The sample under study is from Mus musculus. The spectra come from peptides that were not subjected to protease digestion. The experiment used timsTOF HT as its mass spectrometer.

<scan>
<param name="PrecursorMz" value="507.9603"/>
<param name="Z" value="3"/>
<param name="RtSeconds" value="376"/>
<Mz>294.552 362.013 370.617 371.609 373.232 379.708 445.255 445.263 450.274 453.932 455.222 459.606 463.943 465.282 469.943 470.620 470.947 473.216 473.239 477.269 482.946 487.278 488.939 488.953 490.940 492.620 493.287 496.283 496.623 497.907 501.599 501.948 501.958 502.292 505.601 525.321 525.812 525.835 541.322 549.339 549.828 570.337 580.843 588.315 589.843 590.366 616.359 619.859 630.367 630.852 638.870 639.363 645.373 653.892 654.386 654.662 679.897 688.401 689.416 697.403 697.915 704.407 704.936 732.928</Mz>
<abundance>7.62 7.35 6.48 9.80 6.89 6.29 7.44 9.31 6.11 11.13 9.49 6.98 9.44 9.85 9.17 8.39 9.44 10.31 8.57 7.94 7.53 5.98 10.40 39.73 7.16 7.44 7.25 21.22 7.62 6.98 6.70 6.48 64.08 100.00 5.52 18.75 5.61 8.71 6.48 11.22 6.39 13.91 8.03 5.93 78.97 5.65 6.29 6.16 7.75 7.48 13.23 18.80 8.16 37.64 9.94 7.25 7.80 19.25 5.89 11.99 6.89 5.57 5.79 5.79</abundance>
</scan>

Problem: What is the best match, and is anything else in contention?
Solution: {"GGTKEQRILRHVQ": 0.99}

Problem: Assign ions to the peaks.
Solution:
525.321  y(8)++
589.843  y(9)++ +E
653.892  y(10)++ +K
704.407  y(11)++ +T
469.943  y(11)+++
732.928  y(12)++ +G
488.953  y(12)+++
473.239  b(5)+
570.337  b(10)++
638.870  b(11)++ +H
688.401  b(12)++ +V
580.843  y(9)-H2O++
645.373  y(10)-NH3++
455.222  b(5)-H2O+
679.897  b(12)-NH3++
501.958  precursor-H2O+++
502.292  precursor-NH3+++